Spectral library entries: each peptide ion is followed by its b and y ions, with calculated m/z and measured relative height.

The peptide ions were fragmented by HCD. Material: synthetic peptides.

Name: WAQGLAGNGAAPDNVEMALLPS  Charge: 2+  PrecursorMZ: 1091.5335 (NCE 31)
[
(203.103 100) = y2
(258.124 2) = b2
(316.187 13) = y3
(386.182 6) = b3
(443.204 3) = b4
(556.288 12) = b5
(627.325 12) = b6
(684.346 3) = b7
(798.389 8) = b8
(855.411 4) = b9
(926.448 18) = b10
(997.485 60) = b11
(1209.565 3) = b13
(1323.608 7) = b14
(1422.676 6) = b15
(1551.719 10) = b16
(1682.759 1) = b17
(1753.796 1) = b18
]

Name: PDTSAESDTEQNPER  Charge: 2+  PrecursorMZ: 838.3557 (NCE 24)
[
(175.119 14) = y1
(213.087 30) = b2
(304.162 2) = y2
(314.135 39) = b3
(401.167 19) = b4
(401.214 67) = y3
(472.204 31) = b5
(515.257 37) = y4
(601.246 52) = b6
(638.276 2) = y11++
(643.316 27) = y5
(681.792 1) = y12++
(688.278 14) = b7
(732.316 18) = y13++
(772.358 20) = y6
(789.829 4) = y14++
(803.305 30) = b8
(873.406 43) = y7
(904.353 8) = b9
(988.433 34) = y8
(1033.396 10) = b10
(1075.465 100) = y9
(1161.454 13) = b11
(1204.508 70) = y10
(1275.545 49) = y11
(1362.577 28) = y12
(1372.550 1) = b13
(1463.625 25) = y13
(1501.593 7) = b14
(1578.651 10) = y14
]

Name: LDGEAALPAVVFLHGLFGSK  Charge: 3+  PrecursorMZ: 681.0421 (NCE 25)
[
(147.113 2) = y1
(229.118 4) = b2
(286.140 3) = b3
(291.166 3) = y3
(373.203 2) = y7++
(415.182 12) = b4
(429.745 2) = y8++
(438.235 4) = y4
(486.219 6) = b5
(503.279 2) = y9++
(552.814 3) = y10++
(557.257 6) = b6
(602.348 2) = y11++
(608.340 11) = y6
(670.341 5) = b7
(686.393 100) = y13++
(745.399 11) = y7
(838.430 2) = b9
(858.483 6) = y8
(937.499 2) = b10
(964.517 25) = y19++
(1005.552 11) = y9
(1036.567 3) = b11
(1104.620 14) = y10
(1203.688 3) = y11
(1371.778 27) = y13
]

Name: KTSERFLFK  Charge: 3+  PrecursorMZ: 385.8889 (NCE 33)
[
(147.113 100) = y1
(294.181 62) = y2
(301.666 5) = b5++
(355.721 5) = y5++
(375.201 6) = b6++
(407.265 6) = y3
(420.242 5) = y6++
(431.743 6) = b7++
(463.758 35) = y7++
(505.277 11) = b8++
(514.282 62) = y8++
(554.334 6) = y4
(602.326 3) = b5
(710.435 8) = y5
(749.394 4) = b6
(839.477 14) = y6
(862.478 5) = b7
(926.509 21) = y7
]

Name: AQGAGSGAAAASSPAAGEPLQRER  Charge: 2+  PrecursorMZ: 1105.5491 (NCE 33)
[
(175.119 92) = y1
(200.103 12) = b2
(257.124 29) = b3
(304.162 22) = y2
(600.274 35) = b8
(734.879 25) = y14++
(742.348 31) = b10
(798.458 100) = y6
(869.945 22) = y18++
(941.972 22) = y20++
(1006.001 26) = y22++
(1223.649 34) = y11
(1412.640 30) = b18
(1539.787 22) = y15
]

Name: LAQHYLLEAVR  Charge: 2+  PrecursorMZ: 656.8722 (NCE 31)
[
(175.119 41) = y1
(274.187 5) = y2
(345.224 29) = y3
(474.267 24) = y4
(587.351 60) = y5
(613.309 29) = b5
(700.435 100) = y6
(726.393 15) = b6
(839.477 14) = b7
(968.520 6) = b8
(1039.557 3) = b9
]

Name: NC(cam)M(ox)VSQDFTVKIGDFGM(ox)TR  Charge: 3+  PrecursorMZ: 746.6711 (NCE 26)
[
(175.119 11) = y1
(275.081 49) = b2
(422.116 30) = b3
(520.763 19) = y9++
(521.185 19) = b4
(620.821 9) = y11++
(627.292 22) = y5
(694.356 13) = y12++
(720.336 21) = b12++
(736.275 8) = b6
(751.869 17) = y13++
(799.340 42) = y7
(815.898 23) = y14++
(851.302 9) = b7
(859.414 100) = y15++
(908.949 59) = y16++
(912.424 17) = y8
(982.466 76) = y17++
]

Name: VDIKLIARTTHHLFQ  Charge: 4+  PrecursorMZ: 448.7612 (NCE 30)
[
(147.076 33) = y1
(215.103 14) = b2
(294.145 10) = y2
(295.152 2) = y7+++
(328.187 2) = b3
(416.919 2) = b11+++
(456.282 1) = b4
(462.605 76) = b12+++
(488.953 2) = y12+++
(500.300 39) = b13+++
(526.647 3) = y13+++
(549.323 10) = b14+++
(555.794 2) = y9++
(556.345 1) = b10++
(564.990 7) = y14+++
(569.366 3) = b5
(612.336 3) = y10++
(624.875 100) = b11++
(668.878 11) = y11++
(693.404 54) = b12++
(732.925 8) = y12++
(749.946 8) = b13++
(1248.742 3) = b11
]